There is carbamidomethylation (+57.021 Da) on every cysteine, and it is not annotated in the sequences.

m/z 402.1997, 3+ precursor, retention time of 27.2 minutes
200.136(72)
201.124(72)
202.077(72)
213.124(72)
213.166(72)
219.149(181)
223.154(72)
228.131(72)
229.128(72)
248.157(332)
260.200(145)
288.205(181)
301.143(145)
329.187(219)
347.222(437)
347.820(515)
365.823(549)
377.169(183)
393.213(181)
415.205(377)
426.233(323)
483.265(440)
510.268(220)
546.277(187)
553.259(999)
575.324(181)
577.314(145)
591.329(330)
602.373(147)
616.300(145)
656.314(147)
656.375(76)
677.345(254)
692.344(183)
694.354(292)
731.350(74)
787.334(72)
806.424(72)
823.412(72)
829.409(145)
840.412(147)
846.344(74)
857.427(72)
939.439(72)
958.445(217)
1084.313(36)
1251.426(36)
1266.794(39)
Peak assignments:
553.26  y9++
415.21  y7++
958.45  y8
692.34  y6
219.15  a2
260.20  y2
577.31  y5
829.41  y7
Best hit: VFEHDSTELK, 0.99
Mods: none; Error: +0.1 ppm; Cleavages seen: 6 of 9; Stretches of unproven order: S6-E8, L9-K10

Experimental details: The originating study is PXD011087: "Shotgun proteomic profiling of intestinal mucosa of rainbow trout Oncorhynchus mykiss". Sample: Oncorhynchus mykiss. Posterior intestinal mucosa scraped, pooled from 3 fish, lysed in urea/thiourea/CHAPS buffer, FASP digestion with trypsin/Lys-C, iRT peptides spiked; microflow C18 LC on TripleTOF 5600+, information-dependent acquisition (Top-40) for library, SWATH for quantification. The sample: material: posterior intestinal mucosa; treatment: Yersinia ruckeri biotype 1 (CSF007-82) bath exposure; time: 3 days post exposure; extract: FASP tryptic digest. Proteins were cut into peptides with trypsin. Instrument for these spectra: TripleTOF 5600.